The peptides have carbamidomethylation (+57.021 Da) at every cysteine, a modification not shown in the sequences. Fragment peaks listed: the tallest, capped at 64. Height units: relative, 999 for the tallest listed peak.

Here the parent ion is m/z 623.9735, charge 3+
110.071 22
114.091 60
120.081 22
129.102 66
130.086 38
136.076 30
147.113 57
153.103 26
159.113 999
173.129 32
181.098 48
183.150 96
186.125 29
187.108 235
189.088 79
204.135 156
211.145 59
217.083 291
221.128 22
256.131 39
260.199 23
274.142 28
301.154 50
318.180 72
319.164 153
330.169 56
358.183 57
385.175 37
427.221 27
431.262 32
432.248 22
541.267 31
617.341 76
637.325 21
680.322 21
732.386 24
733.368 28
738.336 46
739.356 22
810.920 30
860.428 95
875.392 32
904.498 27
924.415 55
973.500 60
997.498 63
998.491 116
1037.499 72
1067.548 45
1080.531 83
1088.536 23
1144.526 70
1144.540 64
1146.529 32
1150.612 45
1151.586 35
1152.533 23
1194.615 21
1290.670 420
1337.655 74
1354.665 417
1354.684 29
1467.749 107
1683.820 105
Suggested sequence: SVSELPIM(ox)HQDWLNGK [very strong]
PTMs: oxidation on M8 | Elemental formula: C82H128N22O26S | Precursor error: -5.6 ppm | Share of listed intensity explained: 74% | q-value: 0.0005 | Neutral mass: 1868.899 Da | Order taken from the database: S1-V2, P6-I7, Q10-D11
Assignments: H immonium (110.071) | y1-H2O (129.102) | y1-NH3 (130.086) | y1 (147.113) | a2 (159.113) | int(LP-CO) (183.150) | y2-H2O (186.125) | b2 (187.108) | int(SE-CO) (189.088) | y2 (204.135) | int(LP) (211.145) | int(SE) (217.083) | b3-H2O (256.131) | b3 (274.142) | y3-NH3 (301.154) | y3 (318.180) | int(SEL) (330.169) | int(PIM(ox)) (358.183) | b4-H2O (385.175) | int(SELP) (427.221) | y4 (431.262) | y5 (617.341) | y7 (860.428) | y8 (997.498) | y9-CH4SO (1080.531) | y9 (1144.526) | y11-CH4SO (1290.670) | y11 (1354.665) | y12 (1467.749) | y14 (1683.820)

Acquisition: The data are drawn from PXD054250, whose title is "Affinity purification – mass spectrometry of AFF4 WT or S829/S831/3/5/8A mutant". This sample is of Homo sapiens origin. Experimental condition: strain: HEK293T; material: cells; treatment: insulin; dose: 100 nM; time: 30 min; extract: anti-FLAG immunoprecipitation. For digestion, trypsin was used. What were the spectra measured on? Orbitrap Fusion Lumos. The software merged each recognised isotope cluster into one peak at charge 1.